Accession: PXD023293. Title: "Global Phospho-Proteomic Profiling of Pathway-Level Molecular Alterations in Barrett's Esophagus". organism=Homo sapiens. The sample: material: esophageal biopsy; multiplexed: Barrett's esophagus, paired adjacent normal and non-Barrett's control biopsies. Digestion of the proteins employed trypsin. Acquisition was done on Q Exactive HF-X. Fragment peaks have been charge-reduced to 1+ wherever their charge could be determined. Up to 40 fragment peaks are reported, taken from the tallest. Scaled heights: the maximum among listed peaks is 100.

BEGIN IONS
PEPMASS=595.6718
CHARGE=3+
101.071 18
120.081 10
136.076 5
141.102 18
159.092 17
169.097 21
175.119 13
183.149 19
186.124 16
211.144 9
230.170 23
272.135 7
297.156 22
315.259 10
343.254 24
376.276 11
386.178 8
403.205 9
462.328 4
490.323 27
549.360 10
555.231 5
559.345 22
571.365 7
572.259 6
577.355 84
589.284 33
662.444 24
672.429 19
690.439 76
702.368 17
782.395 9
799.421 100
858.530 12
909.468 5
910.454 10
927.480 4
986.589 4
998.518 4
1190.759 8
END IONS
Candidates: {"(+229.16)-LFSLPAQPLWNNR": 0.99}
Formula: C81[13C]4H130N21[15N]O20
Mass error: -0.0 ppm
Intensity explained: 92%
Cleavages seen: 11 of 12
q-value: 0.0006
From protein: Double-strand-break repair protein rad21 homolog (RAD21, O60216)
Species: Homo sapiens
Marked peaks: 175.119 (y1+); 403.205 (y3+); 589.284 (y4+); 702.368 (y5+); 799.421 (y6+); 927.480 (y7+); 998.518 (y8+); 343.254 (b1+); 490.323 (b2+); 577.355 (b3+); 690.439 (b4+); 858.530 (b6+); 986.589 (b7+); 272.135 (y2-NH3+); 386.178 (y3-NH3+); 572.259 (y4-NH3+); 782.395 (y6-NH3+); 910.454 (y7-NH3+); 559.345 (b3-H2O+); 672.429 (b4-H2O+); 315.259 (a1+); 462.328 (a2+); 549.360 (a3+); 662.444 (a4+); 141.102 (int. PA-CO); 169.097 (int. PA); 183.149 (int. LP-CO); 211.144 (int. LP); 297.156 (int. PAQ); 101.071 (immonium Q); 120.081 (immonium F); 159.092 (immonium W); 230.170 (whole tag)